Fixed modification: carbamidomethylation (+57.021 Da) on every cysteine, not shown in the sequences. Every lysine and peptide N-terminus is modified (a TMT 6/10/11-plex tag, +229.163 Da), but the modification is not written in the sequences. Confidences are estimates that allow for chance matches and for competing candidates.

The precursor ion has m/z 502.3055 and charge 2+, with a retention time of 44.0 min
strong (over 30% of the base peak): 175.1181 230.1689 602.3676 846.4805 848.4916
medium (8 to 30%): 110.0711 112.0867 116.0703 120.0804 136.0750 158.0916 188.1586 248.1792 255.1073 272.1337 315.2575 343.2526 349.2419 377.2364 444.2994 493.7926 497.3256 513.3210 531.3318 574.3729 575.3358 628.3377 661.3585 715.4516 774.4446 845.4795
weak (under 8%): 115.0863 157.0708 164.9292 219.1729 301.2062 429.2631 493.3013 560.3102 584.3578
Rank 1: LTSALNR - 0.95
Modified residues: only the fixed ones | Chemical formula: C40[13C]4H79N12[15N]O13 | Calculated monoisotopic mass: 1002.6025 Da | Mass error: -6.0 ppm | Share of listed intensity explained: 61% | Bond coverage: 6 of 6 | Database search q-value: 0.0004 | Neutral mass: 1002.596 Da | Stretches of unproven order: none
Fragment annotation:
112.0867,Imm-R-NH3
158.0916,y1-NH3
175.1181,y1
230.1689,intact tag
272.1337,y2-NH3
315.2575,a1
343.2526,b1
444.2994,b2
493.3013,precursor-H2O 2+
493.7926,precursor-NH3 2+
513.3210,b3-H2O
531.3318,b3
560.3102,y5
574.3729,a4
584.3578,b4-H2O
602.3676,b4
661.3585,y6
715.4516,b5

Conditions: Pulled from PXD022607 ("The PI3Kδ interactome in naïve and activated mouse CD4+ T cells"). Species: Mus musculus. Sample details: material: CD4+ T cell blasts; extract: streptavidin affinity purification; mixed: p110δ-AviTag vs control pull-down, unstimulated vs TCR-stimulated. Enzyme used for proteolysis: trypsin. Fragment spectra were generated by HCD and measured on Q Exactive Plus.